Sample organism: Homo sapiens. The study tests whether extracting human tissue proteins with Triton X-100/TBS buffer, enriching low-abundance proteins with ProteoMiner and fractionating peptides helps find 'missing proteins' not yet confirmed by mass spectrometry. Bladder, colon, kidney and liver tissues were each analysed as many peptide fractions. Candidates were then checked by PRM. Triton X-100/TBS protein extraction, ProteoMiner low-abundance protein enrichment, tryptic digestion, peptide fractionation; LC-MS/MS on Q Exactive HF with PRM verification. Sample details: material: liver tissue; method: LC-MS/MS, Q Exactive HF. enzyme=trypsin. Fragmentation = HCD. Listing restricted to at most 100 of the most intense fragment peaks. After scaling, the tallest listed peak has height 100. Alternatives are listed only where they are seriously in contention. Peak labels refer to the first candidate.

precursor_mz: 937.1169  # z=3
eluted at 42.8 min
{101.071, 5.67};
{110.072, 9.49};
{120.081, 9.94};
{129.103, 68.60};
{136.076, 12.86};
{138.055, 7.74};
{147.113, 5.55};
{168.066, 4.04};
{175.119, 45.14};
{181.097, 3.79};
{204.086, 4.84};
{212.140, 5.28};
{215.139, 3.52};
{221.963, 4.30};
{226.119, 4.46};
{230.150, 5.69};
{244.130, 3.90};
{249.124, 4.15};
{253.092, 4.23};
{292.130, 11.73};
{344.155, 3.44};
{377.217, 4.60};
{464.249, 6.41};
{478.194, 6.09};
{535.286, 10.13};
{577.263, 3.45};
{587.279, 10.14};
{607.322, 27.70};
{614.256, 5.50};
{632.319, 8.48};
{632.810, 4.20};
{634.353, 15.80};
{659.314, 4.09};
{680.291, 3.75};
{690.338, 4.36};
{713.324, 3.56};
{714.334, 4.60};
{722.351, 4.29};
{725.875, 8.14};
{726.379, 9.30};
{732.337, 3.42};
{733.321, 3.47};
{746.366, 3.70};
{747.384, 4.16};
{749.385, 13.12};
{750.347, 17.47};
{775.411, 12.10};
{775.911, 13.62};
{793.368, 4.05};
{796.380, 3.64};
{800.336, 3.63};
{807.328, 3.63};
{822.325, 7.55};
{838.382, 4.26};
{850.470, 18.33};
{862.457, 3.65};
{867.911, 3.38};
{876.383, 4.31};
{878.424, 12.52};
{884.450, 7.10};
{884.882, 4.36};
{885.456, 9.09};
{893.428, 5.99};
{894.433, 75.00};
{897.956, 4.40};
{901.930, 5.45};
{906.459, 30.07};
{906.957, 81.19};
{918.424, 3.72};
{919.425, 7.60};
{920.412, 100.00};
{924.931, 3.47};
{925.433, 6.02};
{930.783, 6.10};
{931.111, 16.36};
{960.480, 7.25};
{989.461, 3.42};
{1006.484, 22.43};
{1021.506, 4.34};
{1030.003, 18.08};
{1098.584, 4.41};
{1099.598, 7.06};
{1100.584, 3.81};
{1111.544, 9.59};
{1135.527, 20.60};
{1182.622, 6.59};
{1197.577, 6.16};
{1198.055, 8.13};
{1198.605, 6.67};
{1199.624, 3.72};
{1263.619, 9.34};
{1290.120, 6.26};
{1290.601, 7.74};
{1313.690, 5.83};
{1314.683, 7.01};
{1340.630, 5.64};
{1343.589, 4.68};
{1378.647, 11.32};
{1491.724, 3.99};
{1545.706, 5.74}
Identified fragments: 175.119 is y1 +R; 377.217 is y3 +TT; 464.249 is y4 +S; 535.286 is y5 +A; 634.353 is y6 +V; 749.385 is y7 +D; 878.424 is y8 +E; 1006.484 is y9 +Q; 1135.527 is y10 +E; 1263.619 is y11 +K; 632.319 is y11^2+; 1378.647 is y12 +D; 1491.724 is y13 +L; 746.366 is y13^2+; 867.911 is y15^2+ +NE; 924.931 is y16^2+ +N; 1030.003 is y18^2+ +PL; 1111.544 is y19^2+ +Y; 1197.577 is y21^2+ +GD; 1290.120 is y23^2+ +GQ; 1340.630 is y24^2+ +T; 230.150 is b2 +KT; 587.279 is b6; 750.347 is b7 +Y; 960.480 is b9 +PL; 659.314 is b12^2+ +NNE; 1545.706 is b14 +LD; 901.930 is b16^2+ +KE; 989.461 is y9-NH3; 1021.506 is y18-NH3^2+; 212.140 is b2-H2O; 732.337 is b7-H2O; 733.321 is b7-NH3; 893.428 is b16-NH3^2+; 722.351 is a7; 930.783 is precursor-H2O^3+; 931.111 is precursor-NH3^3+; 344.155 is int(TGQG); 101.071 is imm. Q; 136.076 is imm. Y; 925.433 is y16^2+ isotope
Sequence: KTGQGDYPLNNELDKEQEDVASTTR picked at isotope +1
Confidence in the match: 0.90
Modified residues: none
Theoretical neutral mass: 2807.3210 Da
From protein: E3 UFM1-protein ligase 1 (UFL1, O94874)
Organism: Homo sapiens
Stretches of unproven order: G3-Q4, G5-D6, P8-L9, N11-E12